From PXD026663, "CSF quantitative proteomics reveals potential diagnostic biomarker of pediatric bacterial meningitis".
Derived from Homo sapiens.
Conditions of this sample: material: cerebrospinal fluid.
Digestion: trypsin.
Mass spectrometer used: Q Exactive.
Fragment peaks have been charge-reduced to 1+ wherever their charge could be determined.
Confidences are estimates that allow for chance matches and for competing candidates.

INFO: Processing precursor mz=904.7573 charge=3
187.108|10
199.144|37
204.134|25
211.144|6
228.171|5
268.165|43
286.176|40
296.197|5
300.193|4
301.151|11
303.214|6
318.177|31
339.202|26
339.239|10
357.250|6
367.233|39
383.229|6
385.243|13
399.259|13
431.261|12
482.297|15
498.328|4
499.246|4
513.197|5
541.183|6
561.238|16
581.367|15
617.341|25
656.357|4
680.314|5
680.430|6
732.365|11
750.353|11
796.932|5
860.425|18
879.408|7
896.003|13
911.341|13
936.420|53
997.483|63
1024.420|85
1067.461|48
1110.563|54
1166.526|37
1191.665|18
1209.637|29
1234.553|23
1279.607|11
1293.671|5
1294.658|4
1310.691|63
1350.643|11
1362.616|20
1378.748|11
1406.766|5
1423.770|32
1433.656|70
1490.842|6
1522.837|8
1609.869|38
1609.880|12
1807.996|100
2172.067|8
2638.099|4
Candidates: {"C[+39.9949]YPHPGSELPLQALVMGEGTC[+57.0215]EKR": "70%", "another sequence or form": "30%"}
Assignments:
b9: 1024.420
b13: 1433.656
y8: 936.420
y9: 1067.461
y10: 1166.526
int(PLQ): 339.202
b11: 1234.553
b12: 1362.616
b10^2: 561.238
b8: 911.341
y12: 1350.643
y6: 750.353
y11: 1279.607
y20: 2172.067
y7: 879.408
y2: 303.214
b4: 541.183